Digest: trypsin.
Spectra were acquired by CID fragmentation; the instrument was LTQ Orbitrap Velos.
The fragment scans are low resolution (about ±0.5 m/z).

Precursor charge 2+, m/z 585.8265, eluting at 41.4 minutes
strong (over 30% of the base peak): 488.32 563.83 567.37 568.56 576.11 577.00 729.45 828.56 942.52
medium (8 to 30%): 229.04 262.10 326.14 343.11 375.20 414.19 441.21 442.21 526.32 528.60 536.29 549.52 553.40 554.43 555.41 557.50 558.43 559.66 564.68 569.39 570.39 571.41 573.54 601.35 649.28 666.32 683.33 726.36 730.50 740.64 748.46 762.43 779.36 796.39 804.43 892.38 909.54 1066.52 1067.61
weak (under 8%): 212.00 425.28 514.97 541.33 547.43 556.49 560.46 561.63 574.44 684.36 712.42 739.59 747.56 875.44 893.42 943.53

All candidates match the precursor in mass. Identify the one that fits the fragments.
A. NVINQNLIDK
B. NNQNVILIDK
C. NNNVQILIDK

C - NNNVQILIDK. The b and y ion matches total 10 for A, 11 for B and 15 for C.

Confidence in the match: very strong, 99%
Matched peaks:
262.10 → y(2)
375.20 → y(3)
488.32 → y(4)
601.35 → y(5)
729.45 → y(6)
828.56 → y(7)
942.52 → y(8)
229.04 → b(2)
343.11 → b(3)
442.21 → b(4)
683.33 → b(6)
796.39 → b(7)
909.54 → b(8)
712.42 → y(6)-NH3
212.00 → b(2)-NH3
326.14 → b(3)-NH3
425.28 → b(4)-NH3
666.32 → b(6)-NH3
779.36 → b(7)-NH3
892.38 → b(8)-NH3
414.19 → a(4)
577.00 → parent-H2O(2+)
684.36 → b(6) M+1
730.50 → y(6) M+1
893.42 → b(8)-NH3 M+1
943.53 → y(8) M+1